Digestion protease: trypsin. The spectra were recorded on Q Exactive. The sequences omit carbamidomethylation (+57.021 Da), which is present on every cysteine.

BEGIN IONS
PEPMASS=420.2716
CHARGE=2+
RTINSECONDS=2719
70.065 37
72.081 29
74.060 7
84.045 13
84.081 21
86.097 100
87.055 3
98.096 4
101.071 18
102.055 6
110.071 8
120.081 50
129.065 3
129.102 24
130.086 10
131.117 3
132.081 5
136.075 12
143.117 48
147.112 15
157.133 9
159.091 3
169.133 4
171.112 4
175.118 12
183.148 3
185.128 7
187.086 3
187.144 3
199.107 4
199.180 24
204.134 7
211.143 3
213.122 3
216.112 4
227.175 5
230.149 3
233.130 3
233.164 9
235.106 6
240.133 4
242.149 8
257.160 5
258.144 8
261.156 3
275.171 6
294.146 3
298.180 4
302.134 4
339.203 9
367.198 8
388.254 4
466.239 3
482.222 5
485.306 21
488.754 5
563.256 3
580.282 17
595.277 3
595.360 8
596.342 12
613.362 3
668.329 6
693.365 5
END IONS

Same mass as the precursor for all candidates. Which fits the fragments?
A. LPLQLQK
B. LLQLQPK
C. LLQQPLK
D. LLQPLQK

D

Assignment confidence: secure, 99%
Fragment ions: 86.097: immonium L/I, 70.065: immonium P, 129.102: y1-H2O, 199.180: a2, 84.081: immonium K-NH3, 485.306: y4, 101.071: immonium Q, 147.112: y1, 84.045: immonium Q-NH3, 596.342: y5-NH3, 130.086: y1-NH3, 339.203: internal LQP, 258.144: y2-NH3, 275.171: y2, 257.160: y2-H2O, 227.175: b2, 388.254: y3, 613.362: y5